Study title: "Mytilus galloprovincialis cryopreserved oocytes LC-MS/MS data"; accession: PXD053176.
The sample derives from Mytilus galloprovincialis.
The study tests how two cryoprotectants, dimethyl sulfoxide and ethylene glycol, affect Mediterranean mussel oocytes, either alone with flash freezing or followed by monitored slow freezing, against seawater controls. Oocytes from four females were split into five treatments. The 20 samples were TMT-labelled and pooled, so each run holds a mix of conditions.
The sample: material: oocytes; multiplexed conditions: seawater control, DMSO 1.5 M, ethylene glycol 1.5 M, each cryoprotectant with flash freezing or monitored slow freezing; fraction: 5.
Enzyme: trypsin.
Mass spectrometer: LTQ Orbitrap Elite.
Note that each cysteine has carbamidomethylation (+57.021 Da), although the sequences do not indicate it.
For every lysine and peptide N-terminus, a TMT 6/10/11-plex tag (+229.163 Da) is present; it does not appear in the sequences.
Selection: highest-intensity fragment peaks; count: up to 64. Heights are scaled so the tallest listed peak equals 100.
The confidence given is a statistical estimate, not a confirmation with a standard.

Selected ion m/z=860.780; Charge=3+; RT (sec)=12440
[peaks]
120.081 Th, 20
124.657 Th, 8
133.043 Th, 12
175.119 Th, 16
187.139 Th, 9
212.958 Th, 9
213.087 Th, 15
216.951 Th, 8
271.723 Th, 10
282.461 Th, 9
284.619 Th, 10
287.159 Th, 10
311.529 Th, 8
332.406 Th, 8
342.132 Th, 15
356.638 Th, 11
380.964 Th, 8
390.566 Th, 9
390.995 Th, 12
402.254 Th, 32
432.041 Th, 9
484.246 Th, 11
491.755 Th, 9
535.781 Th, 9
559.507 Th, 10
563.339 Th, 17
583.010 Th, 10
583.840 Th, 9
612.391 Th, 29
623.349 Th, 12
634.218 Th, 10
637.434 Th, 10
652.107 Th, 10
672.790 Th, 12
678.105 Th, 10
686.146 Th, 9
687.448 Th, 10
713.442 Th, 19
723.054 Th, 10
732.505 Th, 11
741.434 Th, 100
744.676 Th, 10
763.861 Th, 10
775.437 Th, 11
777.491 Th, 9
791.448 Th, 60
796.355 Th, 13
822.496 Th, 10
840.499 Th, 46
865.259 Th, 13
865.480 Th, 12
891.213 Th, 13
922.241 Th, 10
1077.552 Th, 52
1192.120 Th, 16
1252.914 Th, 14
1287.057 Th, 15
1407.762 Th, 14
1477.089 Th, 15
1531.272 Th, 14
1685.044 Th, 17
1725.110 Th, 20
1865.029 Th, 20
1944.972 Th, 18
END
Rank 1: ATPIEVLCENFPDELATYLR
Confidence in the match: strong, 90%
Alternatives: none
Mods: only the fixed ones
Elemental formula: C113[13C]4H183N26[15N]O36S
Bonds covered: 8 of 19
Protein: non-specific serine/threonine protein kinase (MGAL_10B022875, A0A8B6FEU8)
Location: 226-245
Precursor neutral mass: 2579.318 Da
Annotated peaks:
741.434 → b5
1077.552 → y9
840.499 → b6
402.254 → b2
612.391 → b4
120.081 → Imm-F
713.442 → a5
175.119 → y1
342.132 → int PDE
623.349 → y5
865.480 → y7
133.043 → Imm-C(cam)
822.496 → b6-H2O